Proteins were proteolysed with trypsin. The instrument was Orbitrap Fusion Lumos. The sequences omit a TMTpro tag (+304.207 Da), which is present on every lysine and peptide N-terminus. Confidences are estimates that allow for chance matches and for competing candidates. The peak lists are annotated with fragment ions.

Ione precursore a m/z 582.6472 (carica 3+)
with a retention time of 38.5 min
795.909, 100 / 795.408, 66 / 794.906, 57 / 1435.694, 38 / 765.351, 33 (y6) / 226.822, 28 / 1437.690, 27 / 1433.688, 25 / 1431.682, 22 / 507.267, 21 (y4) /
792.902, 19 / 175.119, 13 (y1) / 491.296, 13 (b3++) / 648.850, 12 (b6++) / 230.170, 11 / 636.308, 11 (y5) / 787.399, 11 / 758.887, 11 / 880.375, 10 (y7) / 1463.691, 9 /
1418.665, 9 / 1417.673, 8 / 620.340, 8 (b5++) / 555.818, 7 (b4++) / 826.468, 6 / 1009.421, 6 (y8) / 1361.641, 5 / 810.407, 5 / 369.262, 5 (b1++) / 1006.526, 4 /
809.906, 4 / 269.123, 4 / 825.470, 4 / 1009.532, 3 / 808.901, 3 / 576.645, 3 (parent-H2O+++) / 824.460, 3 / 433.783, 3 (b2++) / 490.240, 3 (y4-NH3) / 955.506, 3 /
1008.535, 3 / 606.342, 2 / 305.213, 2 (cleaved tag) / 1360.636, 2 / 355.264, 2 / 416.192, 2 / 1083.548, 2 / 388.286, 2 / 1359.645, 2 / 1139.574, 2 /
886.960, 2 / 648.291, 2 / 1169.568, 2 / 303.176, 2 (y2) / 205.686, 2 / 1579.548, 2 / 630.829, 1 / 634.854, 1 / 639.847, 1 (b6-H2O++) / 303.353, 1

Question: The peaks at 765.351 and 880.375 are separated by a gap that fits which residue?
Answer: Spacing 115.024 -> aspartate (D), residue mass 115.027.

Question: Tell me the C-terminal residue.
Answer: Arginine (R).

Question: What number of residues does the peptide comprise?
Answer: 9 amino acid residues.

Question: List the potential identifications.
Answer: KEDEEGFQR [very strong, 99%]

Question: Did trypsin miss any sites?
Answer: 1, located after K1.